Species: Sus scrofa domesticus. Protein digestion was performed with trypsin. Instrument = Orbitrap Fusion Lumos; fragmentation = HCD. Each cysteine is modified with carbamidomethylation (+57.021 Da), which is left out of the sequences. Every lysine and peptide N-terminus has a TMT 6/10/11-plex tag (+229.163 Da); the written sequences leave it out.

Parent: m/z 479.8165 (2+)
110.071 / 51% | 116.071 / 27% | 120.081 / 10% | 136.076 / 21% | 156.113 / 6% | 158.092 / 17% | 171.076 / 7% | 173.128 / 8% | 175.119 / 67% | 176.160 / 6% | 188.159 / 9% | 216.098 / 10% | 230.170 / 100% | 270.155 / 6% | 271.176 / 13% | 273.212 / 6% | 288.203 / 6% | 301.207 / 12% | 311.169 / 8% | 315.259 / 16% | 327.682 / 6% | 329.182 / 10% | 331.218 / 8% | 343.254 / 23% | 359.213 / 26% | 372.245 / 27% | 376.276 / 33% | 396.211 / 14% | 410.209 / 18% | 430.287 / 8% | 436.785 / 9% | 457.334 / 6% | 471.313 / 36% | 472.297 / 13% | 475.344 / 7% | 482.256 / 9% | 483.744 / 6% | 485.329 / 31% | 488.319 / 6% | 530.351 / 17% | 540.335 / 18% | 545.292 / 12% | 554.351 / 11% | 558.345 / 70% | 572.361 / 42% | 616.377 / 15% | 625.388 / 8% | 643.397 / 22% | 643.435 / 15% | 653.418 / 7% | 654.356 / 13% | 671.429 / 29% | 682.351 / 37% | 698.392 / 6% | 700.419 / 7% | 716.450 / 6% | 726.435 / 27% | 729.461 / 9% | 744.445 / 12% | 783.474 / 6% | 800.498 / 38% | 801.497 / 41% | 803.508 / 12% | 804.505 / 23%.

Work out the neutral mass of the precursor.
First m/z − 1.00728, then × 2: 957.618 Da.

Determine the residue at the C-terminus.
That is arginine (R).

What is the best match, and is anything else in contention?
IGASILR
Reliability: 90%

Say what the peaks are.
158.092 → y1-NH3
175.119 → y1
216.098 → int. GAS
230.170 → whole tag
271.176 → y2-NH3
288.203 → y2
315.259 → a1
329.182 → int. GASI
343.254 → b1
471.313 → b3
488.319 → y4
530.351 → a4
540.335 → b4-H2O
558.345 → b4
616.377 → y6
643.435 → a5
653.418 → b5-H2O
671.429 → b5

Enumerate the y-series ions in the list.
y1, y2, y4 and y6.

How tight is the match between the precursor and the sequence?
m/z calculated: 479.8160. Resulting error: +1.1 ppm.

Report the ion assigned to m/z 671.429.
The signal at m/z 671.429 is annotated b5: the first 5 residues (IGASI), charge 1+.

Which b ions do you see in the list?
b1, b3, b4 and b5.